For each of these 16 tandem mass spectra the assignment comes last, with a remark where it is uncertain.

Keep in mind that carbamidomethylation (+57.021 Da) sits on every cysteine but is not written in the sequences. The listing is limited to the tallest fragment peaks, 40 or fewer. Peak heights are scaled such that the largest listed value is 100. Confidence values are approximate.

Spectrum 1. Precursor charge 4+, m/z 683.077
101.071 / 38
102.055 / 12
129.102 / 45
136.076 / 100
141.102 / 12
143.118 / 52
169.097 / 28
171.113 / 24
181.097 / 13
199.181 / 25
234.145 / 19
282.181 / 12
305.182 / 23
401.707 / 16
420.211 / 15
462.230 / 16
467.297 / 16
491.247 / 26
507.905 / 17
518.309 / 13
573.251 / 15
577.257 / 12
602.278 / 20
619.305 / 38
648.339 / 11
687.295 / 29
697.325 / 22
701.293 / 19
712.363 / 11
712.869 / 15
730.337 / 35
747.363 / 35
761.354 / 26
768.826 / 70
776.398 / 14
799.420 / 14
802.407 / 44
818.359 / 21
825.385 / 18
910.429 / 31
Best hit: none found

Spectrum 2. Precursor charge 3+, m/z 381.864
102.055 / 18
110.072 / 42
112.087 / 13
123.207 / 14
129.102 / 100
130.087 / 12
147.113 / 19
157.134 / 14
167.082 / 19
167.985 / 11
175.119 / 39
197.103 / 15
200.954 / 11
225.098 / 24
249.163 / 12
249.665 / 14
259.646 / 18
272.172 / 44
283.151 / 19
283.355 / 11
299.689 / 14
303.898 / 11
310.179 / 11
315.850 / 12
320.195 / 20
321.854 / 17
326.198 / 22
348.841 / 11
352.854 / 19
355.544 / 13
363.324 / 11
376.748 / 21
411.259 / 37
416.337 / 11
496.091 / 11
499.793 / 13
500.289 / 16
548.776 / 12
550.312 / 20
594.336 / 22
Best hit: SHS(ph)PVKRPR, very high
Matched peaks:
y1: 175.119
y2: 272.172
y6^2+: 376.748
y8^3+: 352.854
b2: 225.098
y3-NH3: 411.259
a2: 197.103
imm H: 110.072
imm R-NH3: 112.087

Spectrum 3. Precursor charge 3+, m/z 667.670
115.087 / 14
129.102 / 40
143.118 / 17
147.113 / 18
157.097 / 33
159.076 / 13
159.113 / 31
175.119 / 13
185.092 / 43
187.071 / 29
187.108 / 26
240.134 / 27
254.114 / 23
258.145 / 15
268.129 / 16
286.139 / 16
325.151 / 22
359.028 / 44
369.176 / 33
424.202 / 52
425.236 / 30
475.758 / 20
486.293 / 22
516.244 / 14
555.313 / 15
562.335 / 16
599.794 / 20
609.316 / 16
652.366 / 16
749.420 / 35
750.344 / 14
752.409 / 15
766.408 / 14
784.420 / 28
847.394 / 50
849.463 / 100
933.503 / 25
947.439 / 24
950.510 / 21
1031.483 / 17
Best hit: unidentified

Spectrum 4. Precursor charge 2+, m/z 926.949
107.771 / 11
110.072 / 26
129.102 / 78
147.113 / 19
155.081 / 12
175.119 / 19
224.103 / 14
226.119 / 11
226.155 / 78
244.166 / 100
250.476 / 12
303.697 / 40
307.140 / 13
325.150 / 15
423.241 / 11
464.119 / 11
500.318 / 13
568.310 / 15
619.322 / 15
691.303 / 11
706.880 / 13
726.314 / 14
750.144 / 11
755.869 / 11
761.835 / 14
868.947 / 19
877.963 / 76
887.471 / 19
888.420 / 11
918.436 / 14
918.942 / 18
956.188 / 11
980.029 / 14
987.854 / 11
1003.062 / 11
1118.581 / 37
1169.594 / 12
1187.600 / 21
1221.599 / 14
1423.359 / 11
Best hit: none found

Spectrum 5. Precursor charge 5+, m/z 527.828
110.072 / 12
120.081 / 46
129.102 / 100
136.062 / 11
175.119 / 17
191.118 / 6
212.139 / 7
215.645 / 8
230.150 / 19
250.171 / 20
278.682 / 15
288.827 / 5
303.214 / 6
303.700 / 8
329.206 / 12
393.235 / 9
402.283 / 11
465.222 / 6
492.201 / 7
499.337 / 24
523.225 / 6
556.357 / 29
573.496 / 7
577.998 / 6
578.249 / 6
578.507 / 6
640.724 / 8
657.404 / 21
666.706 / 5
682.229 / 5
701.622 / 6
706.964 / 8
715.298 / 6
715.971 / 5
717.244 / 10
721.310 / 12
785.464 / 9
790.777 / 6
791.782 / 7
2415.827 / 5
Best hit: no confident match

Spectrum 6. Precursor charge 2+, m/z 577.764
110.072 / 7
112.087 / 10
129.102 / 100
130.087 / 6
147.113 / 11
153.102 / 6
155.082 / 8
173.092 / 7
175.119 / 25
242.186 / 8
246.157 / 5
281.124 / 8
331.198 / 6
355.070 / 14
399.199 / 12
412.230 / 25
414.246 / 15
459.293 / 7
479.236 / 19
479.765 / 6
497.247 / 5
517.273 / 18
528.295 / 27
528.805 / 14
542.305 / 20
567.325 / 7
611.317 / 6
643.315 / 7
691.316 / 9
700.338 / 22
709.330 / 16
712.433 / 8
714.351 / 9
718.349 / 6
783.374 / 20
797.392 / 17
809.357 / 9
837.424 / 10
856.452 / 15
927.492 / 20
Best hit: TTKDS(ph)PQAAR, high
Matched peaks:
y1: 175.119
y2: 246.157
y5: 542.305
b3: 331.198
imm R-NH3: 112.087

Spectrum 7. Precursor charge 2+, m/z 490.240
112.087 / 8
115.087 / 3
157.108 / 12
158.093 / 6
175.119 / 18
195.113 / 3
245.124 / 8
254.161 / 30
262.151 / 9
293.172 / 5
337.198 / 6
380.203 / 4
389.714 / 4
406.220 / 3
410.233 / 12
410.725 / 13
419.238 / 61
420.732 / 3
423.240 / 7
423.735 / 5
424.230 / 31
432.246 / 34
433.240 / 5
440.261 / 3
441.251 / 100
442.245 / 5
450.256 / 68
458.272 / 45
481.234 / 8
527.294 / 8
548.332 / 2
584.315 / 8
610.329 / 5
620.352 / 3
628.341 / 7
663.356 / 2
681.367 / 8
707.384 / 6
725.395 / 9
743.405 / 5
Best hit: unassigned

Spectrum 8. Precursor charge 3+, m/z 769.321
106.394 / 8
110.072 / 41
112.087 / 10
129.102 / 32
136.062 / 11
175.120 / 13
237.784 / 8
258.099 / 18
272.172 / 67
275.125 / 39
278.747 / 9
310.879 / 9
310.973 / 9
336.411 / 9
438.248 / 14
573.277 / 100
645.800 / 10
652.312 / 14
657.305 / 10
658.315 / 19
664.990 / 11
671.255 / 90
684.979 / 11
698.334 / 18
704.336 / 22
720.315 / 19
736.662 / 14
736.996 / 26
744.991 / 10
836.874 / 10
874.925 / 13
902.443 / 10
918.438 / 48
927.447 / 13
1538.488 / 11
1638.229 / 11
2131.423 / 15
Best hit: unassigned

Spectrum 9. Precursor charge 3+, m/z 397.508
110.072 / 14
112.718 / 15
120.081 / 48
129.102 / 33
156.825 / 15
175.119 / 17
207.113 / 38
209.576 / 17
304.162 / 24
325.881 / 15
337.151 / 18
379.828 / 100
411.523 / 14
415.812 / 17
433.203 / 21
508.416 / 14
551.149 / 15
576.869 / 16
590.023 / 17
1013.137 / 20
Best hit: unidentified

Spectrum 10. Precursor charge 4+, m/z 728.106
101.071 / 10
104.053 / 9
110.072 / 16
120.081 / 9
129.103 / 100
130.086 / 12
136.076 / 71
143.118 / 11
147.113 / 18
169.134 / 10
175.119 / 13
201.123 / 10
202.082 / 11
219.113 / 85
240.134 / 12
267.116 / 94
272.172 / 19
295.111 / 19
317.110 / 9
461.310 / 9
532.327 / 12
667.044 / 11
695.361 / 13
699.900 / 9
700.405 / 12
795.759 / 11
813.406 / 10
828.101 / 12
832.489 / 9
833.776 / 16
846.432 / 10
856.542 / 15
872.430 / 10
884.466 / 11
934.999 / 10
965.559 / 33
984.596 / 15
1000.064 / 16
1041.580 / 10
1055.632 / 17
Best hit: no peptide assigned

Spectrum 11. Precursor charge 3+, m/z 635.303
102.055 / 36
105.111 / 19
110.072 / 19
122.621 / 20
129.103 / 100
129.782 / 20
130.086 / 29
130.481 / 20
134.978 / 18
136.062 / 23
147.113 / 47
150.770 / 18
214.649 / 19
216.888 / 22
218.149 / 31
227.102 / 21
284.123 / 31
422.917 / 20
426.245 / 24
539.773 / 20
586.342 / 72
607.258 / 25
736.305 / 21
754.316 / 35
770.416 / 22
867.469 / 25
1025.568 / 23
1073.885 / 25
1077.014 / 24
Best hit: unknown

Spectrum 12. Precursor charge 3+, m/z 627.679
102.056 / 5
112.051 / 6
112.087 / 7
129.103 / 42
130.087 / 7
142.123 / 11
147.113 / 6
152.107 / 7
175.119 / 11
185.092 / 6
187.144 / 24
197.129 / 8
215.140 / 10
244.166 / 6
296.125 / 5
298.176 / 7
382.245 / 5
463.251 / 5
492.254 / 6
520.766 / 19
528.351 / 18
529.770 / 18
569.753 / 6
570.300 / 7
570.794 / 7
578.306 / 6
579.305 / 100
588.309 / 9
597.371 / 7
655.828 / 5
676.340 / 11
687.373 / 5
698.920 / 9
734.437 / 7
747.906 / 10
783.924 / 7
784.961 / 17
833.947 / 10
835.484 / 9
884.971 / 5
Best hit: no reliable match

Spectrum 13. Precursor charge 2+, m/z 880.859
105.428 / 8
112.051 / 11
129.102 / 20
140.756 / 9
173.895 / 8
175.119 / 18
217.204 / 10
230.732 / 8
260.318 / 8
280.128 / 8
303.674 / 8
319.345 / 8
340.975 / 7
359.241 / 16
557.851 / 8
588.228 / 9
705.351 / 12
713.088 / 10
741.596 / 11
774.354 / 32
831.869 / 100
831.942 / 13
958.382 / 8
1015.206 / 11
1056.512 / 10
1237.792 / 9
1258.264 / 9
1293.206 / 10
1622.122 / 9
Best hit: unidentified

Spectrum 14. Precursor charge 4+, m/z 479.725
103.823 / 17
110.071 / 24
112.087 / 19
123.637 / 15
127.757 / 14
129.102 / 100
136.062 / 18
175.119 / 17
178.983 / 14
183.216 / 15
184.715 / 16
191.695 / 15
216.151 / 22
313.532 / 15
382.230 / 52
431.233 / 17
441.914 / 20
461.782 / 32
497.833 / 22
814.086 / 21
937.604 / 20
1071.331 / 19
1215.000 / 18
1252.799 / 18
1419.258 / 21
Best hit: no reliable match

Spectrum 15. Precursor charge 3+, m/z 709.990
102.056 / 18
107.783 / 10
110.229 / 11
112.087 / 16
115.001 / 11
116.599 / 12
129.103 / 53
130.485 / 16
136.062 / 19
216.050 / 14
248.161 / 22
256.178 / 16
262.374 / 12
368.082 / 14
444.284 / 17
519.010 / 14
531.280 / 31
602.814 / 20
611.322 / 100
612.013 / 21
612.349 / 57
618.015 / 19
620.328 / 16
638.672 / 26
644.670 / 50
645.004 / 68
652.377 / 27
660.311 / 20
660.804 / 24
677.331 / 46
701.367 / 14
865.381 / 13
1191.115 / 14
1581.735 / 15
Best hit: unidentified

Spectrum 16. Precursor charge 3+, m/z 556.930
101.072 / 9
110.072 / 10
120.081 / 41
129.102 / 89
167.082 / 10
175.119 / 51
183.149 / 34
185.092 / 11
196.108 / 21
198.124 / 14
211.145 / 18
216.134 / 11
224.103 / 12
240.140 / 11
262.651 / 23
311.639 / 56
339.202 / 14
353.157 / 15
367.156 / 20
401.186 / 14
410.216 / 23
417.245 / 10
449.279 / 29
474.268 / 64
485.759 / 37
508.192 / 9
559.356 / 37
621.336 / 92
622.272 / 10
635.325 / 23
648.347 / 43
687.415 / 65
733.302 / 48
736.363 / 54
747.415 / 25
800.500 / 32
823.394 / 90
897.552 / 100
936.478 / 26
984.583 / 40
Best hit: SPRS(ph)PQLSDFGLER, low or S(ph)PRSPQLSDFGLER, low
The site of the modification is ambiguous.
Matched peaks for the first candidate:
y1: 175.119
y3: 417.245
y4: 474.268
y5: 621.336
y6: 736.363
y7: 823.394
y8: 936.478
b2: 185.092
b4: 508.192
b6: 733.302
b6^2+: 367.156
b2-H2O: 167.082
b4-H3PO4: 410.216
b6-H3PO4: 635.325
int PQL: 339.202
imm Q: 101.072
imm F: 120.081

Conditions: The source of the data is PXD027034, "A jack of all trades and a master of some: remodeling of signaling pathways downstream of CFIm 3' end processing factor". The origin of the sample is Homo sapiens. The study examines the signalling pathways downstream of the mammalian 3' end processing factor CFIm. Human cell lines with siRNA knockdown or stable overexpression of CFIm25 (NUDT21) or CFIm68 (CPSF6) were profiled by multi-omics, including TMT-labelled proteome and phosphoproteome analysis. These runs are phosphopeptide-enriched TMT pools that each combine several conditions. MS instrument: Q Exactive HF.